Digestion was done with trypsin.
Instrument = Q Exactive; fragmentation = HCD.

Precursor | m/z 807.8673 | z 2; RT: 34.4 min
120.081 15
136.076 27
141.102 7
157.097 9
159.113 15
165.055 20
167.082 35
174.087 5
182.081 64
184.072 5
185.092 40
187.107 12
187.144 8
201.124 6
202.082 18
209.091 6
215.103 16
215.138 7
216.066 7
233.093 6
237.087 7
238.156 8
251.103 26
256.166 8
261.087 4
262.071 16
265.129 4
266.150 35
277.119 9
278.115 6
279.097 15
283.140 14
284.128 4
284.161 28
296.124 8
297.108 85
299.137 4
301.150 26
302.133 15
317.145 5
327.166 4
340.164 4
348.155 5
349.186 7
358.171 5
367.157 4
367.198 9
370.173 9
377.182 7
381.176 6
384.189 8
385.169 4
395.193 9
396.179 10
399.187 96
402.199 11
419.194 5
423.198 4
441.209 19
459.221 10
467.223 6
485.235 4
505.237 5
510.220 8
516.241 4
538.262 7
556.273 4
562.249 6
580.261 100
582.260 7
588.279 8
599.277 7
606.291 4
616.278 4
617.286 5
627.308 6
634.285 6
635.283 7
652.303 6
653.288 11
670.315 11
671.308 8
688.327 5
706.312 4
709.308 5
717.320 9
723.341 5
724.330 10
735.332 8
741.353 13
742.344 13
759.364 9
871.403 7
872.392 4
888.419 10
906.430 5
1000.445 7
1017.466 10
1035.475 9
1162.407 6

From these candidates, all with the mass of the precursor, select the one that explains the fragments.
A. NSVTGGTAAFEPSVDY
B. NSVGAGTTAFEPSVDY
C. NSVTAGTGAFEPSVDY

Answer: A (NSVTGGTAAFEPSVDY). The matched b and y ions number 15 for A, 12 for B and 12 for C.

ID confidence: near certain, 99%
Matched peaks: imm(F) 120.081, imm(Y) 136.076, int(PS-28) 157.097, int(SV-28) 159.113, int(PS-18) 167.082, a2 174.087, y1 182.081, b2-18 184.072, int(PS) 185.092, int(SV) 187.107, int(VT) 201.124, b2 202.082, int(VD) 215.103, int(PSV-18) 266.150, int(FE) 277.119, y2-18 279.097, b3-18 283.140, b3-17 284.128, int(PSV) 284.161, y2 297.108, b3 301.150, int(SVD) 302.133, int(TGGT) 317.145, int(AFE) 348.155, b4-18 384.189, b4-17 385.169, y3 396.179, int(PSVD) 399.187, b4 402.199, int(AAFE) 419.194, b5-18 441.209, b5 459.221, b6 516.241, y5-18 562.249, y5 580.261, b7-18 599.277, b7 617.286, b8-18 670.315, b8 688.327, y6 709.308, b9-18 741.353, b9-17 742.344, b9 759.364, b10-18 888.419, b10 906.430, b11-18 1017.466, b11 1035.475